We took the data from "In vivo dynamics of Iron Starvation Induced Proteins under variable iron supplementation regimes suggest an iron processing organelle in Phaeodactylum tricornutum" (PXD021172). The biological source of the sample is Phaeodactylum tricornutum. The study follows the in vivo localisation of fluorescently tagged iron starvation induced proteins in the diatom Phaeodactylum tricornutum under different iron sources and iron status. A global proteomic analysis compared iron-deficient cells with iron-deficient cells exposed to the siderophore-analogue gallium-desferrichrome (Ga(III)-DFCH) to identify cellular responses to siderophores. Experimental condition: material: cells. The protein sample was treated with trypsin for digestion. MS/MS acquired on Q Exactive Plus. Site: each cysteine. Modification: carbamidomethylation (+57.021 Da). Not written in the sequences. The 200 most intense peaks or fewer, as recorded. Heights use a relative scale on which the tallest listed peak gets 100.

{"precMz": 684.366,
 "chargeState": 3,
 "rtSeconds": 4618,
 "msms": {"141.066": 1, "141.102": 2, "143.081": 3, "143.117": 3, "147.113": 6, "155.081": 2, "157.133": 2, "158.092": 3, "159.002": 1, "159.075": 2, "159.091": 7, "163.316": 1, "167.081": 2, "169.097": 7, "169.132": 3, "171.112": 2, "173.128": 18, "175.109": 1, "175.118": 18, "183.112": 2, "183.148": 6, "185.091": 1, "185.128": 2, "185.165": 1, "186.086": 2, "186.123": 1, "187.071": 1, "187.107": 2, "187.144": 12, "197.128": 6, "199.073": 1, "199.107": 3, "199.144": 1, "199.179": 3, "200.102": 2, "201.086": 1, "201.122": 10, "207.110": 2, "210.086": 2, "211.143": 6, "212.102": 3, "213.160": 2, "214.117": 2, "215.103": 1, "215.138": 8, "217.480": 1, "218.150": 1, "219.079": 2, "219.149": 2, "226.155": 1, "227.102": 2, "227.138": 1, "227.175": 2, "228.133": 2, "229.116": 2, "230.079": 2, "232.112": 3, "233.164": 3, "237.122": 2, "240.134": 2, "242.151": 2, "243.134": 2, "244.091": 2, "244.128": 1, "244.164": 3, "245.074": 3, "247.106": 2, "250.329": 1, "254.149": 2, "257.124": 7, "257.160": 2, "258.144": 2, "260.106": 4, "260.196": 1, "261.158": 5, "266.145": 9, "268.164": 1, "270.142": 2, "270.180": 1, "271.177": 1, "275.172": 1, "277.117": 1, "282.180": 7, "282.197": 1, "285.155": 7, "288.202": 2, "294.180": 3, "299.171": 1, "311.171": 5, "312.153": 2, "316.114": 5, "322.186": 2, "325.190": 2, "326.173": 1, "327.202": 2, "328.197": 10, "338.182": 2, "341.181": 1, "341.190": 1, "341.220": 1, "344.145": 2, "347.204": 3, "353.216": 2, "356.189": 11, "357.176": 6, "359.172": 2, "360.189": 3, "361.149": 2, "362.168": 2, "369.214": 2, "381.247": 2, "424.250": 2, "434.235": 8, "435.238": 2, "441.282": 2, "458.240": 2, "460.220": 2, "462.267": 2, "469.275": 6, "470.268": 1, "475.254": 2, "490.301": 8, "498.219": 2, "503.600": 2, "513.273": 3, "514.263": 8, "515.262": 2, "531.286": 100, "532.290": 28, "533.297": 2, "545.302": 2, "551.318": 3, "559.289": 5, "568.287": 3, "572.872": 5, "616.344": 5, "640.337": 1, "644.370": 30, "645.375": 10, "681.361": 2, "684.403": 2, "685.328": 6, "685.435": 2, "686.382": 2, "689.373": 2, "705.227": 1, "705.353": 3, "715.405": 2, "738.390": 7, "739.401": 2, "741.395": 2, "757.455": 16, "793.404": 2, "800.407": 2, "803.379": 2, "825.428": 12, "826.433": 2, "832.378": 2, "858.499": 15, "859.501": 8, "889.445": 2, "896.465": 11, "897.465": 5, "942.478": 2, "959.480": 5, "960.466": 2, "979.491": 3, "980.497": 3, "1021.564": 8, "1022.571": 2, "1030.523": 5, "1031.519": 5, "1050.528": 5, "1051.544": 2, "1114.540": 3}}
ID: AAGGVLFVDEAYTLLPSTAR (confidence 99%)
Modifications: none; Monoisotopic mass: 2050.0735 Da; Explained intensity: 58%; Bond coverage: 16 of 19; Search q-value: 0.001; From protein: AAA+ ATPase domain-containing protein (PTTT1_LOCUS62, A0A8J9X0E9); Residues: 180-199
Peak assignments: 531.286 (y5), 644.370 (y6), 532.290 (y5 isotope), 175.118 (y1), 757.455 (y7), 858.499 (y8), 187.144 (int(TL-28)), 356.189 (b5), 328.197 (a5), 645.375 (y6 isotope), 266.145 (y5^2), 1021.564 (y9), 859.501 (y8 isotope), 215.138 (int(TL)), 434.235 (y4), 514.263 (y5-17), 257.124 (b4), 285.155 (int(AGGV)), 469.275 (b6), 183.148 (int(LP-28)), 357.176 (int(PSTA)), 197.128 (int(TL-18)), 211.143 (int(LP)), 959.480 (b10), 261.158 (int(LF)), 616.344 (b7), 1030.523 (b11), 316.114 (int(DEA)), 1031.519 (b11 isotope), 233.164 (int(LF-28)), 245.074 (int(DE)), 158.092 (y1-17), 199.179 (int(LL-28)), 513.273 (y5-18), 347.204 (y3), 143.081 (b2), 533.297 (y5 2nd isotope), 441.282 (a6), 327.202 (int(GGVL)), 214.117 (int(GGV)), 187.107 (int(VD-28)), 227.175 (int(LL)), 1022.571 (y9 isotope), 338.182 (b5-18), 435.238 (y4 isotope), 167.081 (int(PS-18)), 475.254 (int(LFVD)), 344.145 (int(VDE)), 200.102 (b3), 715.405 (b8), 362.168 (int(FVD)), 515.262 (y5-17 isotope), 186.086 (int(AGG)), 213.160 (int(VL)), 185.091 (int(PS)), 201.086 (int(EA)), 270.180 (int(GVL)), 185.165 (int(VL-28)), 215.103 (int(VD))